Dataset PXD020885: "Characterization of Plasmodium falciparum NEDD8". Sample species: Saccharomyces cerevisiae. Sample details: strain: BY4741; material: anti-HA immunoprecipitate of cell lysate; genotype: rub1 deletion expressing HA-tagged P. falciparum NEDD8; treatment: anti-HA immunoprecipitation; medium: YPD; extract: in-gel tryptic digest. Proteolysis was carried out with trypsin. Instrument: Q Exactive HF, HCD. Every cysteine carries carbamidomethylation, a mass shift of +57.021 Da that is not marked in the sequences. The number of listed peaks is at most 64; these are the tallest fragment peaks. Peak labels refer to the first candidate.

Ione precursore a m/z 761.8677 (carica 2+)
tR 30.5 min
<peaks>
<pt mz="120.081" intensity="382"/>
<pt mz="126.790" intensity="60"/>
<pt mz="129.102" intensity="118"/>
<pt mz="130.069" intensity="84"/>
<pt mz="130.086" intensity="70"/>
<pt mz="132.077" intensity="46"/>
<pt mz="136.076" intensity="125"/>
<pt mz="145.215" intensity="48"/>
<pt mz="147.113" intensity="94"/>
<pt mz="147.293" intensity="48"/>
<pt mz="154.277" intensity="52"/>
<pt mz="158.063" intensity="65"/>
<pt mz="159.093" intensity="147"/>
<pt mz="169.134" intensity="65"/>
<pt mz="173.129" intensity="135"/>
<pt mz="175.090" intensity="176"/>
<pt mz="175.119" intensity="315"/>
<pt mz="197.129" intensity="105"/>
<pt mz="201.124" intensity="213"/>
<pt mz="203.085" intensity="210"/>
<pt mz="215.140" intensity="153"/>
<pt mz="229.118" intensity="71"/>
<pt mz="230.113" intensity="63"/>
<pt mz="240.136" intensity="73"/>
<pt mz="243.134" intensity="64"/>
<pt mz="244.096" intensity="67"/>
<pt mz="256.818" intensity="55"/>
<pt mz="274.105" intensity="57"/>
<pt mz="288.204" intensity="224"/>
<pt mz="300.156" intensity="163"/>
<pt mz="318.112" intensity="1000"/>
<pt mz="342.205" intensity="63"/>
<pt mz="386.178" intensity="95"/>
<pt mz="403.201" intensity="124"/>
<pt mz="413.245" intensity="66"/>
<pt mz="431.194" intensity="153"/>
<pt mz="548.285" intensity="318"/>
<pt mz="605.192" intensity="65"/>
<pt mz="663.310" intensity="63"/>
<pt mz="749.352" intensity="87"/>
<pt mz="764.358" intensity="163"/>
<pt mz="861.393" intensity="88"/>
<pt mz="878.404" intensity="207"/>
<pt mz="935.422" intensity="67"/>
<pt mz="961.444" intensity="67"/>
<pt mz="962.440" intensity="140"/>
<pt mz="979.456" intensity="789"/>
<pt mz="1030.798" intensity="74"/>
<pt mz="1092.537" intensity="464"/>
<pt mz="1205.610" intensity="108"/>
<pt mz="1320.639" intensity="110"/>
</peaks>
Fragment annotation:
* 175.119 = y1 +R
* 288.204 = y2 +I
* 548.285 = y4 +ME
* 663.310 = y5 +D
* 764.358 = y6 +T
* 878.404 = y7 +N
* 979.456 = y8 +T
* 1092.537 = y9 +L
* 1205.610 = y10 +L
* 1320.639 = y11 +D
* 203.085 = b2 +MA
* 318.112 = b3 +D
* 431.194 = b4 +L
* 861.393 = y7-NH3
* 961.444 = y8-H2O
* 962.440 = y8-NH3
* 175.090 = a2
* 403.201 = a4
* 197.129 = int LT-H2O
* 201.124 = int DL-CO
* 215.140 = int LT
* 229.118 = int DL
* 243.134 = int EI
* 300.156 = int ADL
* 342.205 = int DLL
Sequences that fit: {"MADLLTNTDMEIR": "99%"}
PTMs: none
Monoisotopic mass: 1521.7167 Da
Share of listed intensity explained: 71%
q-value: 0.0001